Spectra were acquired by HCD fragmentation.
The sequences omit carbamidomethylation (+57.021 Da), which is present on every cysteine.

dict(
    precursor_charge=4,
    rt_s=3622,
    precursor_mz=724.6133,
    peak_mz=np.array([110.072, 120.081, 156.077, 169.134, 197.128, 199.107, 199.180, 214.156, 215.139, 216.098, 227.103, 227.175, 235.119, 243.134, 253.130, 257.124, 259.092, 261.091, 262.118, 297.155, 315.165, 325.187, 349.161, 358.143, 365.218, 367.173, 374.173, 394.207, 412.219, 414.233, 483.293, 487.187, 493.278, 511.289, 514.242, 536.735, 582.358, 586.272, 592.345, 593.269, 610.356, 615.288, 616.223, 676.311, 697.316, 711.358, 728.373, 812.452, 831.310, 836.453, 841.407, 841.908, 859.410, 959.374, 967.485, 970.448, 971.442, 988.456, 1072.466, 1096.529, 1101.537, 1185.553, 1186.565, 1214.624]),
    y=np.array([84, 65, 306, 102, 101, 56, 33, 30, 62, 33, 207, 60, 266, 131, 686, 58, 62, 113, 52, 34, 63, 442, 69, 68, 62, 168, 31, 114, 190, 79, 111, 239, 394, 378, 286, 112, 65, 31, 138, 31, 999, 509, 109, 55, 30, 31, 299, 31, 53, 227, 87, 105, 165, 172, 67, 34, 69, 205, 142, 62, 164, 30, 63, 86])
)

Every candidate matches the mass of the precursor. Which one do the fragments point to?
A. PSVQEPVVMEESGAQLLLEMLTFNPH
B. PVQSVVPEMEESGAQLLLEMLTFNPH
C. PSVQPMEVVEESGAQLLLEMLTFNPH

B; PVQSVVPEMEESGAQLLLEMLTFNPH. b and y ion matches: 14 for A, 18 for B and 13 for C.

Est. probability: 99%
Fragment annotation:
ion	m/z
imm. H	110.072
imm. F	120.081
y1	156.077
a2	169.134
b2	197.128
int PE-CO	199.107
int LL-CO	199.180
int LT	215.139
int QS	216.098
int PE	227.103
int LL	227.175
y2-H2O	235.119
int LE	243.134
y2	253.130
int GAQ	257.124
int EE	259.092
int EM	261.091
int FN	262.118
int VQS-H2O	297.155
int VQS	315.165
b3	325.187
y3-H2O	349.161
int PEM	358.143
y3	367.173
int LEM	374.173
b4-H2O	394.207
b4	412.219
int VQSV	414.233
a5	483.293
int PEME	487.187
b5-H2O	493.278
b5	511.289
y4	514.242
a6	582.358
b6-H2O	592.345
b6	610.356
y5	615.288
y6	728.373
b8	836.453
y7-H2O	841.407
y7	859.410
b9	967.485
y8-H2O	970.448
y8	988.456
b10	1096.529
y9	1101.537
y10	1214.624